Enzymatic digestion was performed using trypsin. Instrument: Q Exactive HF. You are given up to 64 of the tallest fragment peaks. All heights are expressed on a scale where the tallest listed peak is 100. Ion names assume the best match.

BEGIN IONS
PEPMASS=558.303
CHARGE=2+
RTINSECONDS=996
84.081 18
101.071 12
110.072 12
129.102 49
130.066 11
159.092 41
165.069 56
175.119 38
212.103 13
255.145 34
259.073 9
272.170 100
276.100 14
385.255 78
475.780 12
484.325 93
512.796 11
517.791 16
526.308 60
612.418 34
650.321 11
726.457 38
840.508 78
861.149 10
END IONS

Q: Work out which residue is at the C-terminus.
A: R, that is, arginine.

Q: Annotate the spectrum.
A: 175.119 y1, 272.170 y2, 385.255 y3, 484.325 y4, 612.418 y5, 726.457 y6, 840.508 y7, 276.100 b2, 255.145 y2-NH3, 212.103 b2-CH4SO, 259.073 b2-NH3, 84.081 immonium K-NH3, 101.071 immonium Q

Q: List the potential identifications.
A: M(+15.99)QNNKVLPR
How sure: very strong

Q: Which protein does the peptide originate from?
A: Alpha-macroglobulin receptor-binding domain-containing protein (DPMN_092859, A0A9D4L2A4), residues 340 to 348; number of other genes with the same peptide: 1.

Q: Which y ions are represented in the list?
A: y1, y2, y3, y4, y5, y6 and y7.

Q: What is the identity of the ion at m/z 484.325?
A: The m/z 484.325 peak is y4, meaning the last 4 residues (VLPR), charge 1+.